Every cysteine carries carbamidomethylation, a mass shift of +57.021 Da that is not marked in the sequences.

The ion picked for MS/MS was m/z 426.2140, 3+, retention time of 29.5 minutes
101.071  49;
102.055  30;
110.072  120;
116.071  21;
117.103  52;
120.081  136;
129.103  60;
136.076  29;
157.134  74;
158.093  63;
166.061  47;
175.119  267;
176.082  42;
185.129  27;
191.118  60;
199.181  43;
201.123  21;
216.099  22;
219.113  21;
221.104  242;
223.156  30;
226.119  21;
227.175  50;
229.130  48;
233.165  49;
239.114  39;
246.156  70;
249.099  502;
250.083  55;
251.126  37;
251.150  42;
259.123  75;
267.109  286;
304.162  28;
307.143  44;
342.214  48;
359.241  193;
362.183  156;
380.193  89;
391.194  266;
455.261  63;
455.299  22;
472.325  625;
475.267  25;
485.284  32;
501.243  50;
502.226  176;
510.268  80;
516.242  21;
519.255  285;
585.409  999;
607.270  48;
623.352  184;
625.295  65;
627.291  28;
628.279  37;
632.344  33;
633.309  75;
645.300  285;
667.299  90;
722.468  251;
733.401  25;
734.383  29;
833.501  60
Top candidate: KNTWDIQSER - 0.99
Modified residues: none
Monoisotopic mass: 1275.6208 Da
Explained intensity: 23%
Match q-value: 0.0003
Protein: D-alanine--D-alanine ligase (ddl, A0A0B7GXS3)
Order taken from the database: K1-D5
Labelled peaks: 519.255 is y4, 645.300 is b5, 175.119 is y1, 391.194 is y3, 502.226 is y4-NH3, 158.093 is y1-NH3, 501.243 is y4-H2O, 101.071 is immonium Q, 628.279 is b5-NH3, 251.126 is y4-H2O++, 102.055 is immonium E, 627.291 is b5-H2O, 304.162 is y2, 516.242 is internal-TWDI, 226.119 is b2-NH3
Probably co-isolated: EHLLLAR (2+, m/z 426.26): 246.156 is y2, 267.109 is b2, 359.241 is y3, 380.193 is b3, 472.325 is y4, 585.409 is y5, 722.468 is y6

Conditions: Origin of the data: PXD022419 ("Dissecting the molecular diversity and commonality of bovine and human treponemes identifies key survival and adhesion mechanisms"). Sample conditions: organism: Treponema phagedenis; material: cell pellet. The proteins underwent trypsin digestion. The measurements were made on Q Exactive.